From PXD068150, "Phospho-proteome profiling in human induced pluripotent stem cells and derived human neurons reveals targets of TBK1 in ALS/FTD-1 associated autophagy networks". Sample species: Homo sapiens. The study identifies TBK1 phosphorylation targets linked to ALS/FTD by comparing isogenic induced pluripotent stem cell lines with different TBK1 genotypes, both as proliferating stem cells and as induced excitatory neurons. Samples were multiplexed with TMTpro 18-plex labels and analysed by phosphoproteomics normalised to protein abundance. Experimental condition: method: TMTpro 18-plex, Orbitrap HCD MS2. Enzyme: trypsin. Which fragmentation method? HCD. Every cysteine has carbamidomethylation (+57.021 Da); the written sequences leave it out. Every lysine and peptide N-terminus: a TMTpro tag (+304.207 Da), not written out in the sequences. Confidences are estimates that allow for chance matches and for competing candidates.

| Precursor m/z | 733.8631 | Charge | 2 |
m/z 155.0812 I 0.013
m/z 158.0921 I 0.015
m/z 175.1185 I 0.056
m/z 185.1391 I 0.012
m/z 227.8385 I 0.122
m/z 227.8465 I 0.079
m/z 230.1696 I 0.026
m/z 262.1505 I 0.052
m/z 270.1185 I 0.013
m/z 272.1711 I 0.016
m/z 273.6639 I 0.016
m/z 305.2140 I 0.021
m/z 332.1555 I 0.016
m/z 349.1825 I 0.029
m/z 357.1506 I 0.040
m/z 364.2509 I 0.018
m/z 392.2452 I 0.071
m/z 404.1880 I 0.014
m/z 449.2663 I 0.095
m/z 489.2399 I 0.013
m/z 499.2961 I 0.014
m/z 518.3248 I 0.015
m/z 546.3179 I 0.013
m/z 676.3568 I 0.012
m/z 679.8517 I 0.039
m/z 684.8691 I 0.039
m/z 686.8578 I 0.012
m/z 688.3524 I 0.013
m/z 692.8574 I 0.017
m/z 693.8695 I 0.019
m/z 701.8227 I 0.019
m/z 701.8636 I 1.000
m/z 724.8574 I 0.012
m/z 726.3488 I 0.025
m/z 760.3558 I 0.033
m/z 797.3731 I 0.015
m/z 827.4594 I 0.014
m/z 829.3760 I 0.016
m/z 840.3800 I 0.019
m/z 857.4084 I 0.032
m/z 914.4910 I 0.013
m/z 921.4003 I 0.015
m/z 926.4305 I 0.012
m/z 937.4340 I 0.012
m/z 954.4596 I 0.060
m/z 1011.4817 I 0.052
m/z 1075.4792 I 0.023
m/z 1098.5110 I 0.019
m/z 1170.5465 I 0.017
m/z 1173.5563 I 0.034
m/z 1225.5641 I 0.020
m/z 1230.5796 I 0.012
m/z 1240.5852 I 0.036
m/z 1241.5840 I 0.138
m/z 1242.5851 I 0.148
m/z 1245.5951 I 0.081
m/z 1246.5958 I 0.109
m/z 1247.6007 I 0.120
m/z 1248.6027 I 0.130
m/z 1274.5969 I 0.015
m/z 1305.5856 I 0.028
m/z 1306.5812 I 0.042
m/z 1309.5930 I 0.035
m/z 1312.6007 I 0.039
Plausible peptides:
1. SGPPPSSGM(ox)SSR: probable
Formula: C53[13C]7H100N16[15N]2O22S | Precursor error: -2.7 ppm | Matched intensity: 51% | From protein: RNA-binding protein 12 (RBM12, Q9NTZ6) | Protein's organism: Homo sapiens | Observed mass: 1465.712 Da
Peak identities: 175.1185 = y1, 262.1505 = y2, 349.1825 = y3, 921.4003 = y9, 1075.4792 = y11, 392.2452 = b1, 449.2663 = b2, 546.3179 = b3, 827.4594 = b6, 914.4910 = b7, 158.0921 = y1-NH3, 332.1555 = y3-NH3, 489.2399 = y5-CH4SO, 760.3558 = y8-CH4SO, 857.4084 = y9-CH4SO, 954.4596 = y10-CH4SO, 1011.4817 = y11-CH4SO, 1274.5969 = b11-H2O, 364.2509 = a1, 518.3248 = a3, 701.8636 = precursor-CH4SO^2+, 724.8574 = precursor-H2O^2+, 305.2140 = tag ion